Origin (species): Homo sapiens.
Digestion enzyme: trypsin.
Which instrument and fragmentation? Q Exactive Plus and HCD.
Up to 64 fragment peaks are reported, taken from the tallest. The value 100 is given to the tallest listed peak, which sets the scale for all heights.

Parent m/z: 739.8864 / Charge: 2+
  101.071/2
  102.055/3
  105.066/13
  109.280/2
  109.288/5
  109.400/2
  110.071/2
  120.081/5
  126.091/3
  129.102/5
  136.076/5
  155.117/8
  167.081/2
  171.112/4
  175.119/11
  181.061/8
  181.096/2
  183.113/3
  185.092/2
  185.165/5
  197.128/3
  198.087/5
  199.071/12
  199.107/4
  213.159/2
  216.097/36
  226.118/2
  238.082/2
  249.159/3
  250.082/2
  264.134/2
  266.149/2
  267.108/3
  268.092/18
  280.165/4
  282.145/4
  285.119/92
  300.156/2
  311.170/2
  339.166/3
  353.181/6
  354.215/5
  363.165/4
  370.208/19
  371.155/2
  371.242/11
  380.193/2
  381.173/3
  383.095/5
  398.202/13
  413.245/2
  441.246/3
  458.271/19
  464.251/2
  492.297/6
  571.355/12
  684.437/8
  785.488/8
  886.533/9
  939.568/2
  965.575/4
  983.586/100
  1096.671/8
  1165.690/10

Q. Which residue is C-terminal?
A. Arginine (R)

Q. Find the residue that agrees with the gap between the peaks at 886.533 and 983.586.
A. The spacing of 97.053 matches proline (P), whose residue mass is 97.053.

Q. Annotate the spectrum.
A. 983.586 [y9+]; 285.119 [b3-H3PO4+]; 216.097 [b2+]; 458.271 [y4+]; 398.202 [b4-H3PO4+]; 571.355 [y5+]; 199.071 [b2-NH3+]; 175.119 [y1+]; 371.242 [y3+]; 1165.690 [y11-H3PO4+]; 886.533 [y8+]; 684.437 [y6+]; 785.488 [y7+]; 1096.671 [y10+]; 492.297 [y9++]; 354.215 [y3-NH3+]; 198.087 [b2-H2O+]; 383.095 [b3+]; 965.575 [y9-H2O+]; 282.145 [int(PTT-H2O)]; 199.107 [int(PT)]; 171.112 [int(PT-CO)]; 441.246 [y4-NH3+]; 197.128 [int(PV)]; 185.092 [int(SP)]; 300.156 [int(PTT)]; 167.081 [int(SP-H2O)]; 181.096 [int(PT-H2O)]; 101.071 [immonium Q]

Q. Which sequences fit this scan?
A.
- SQS[Phospho]LPTTLLSPVR [0.99]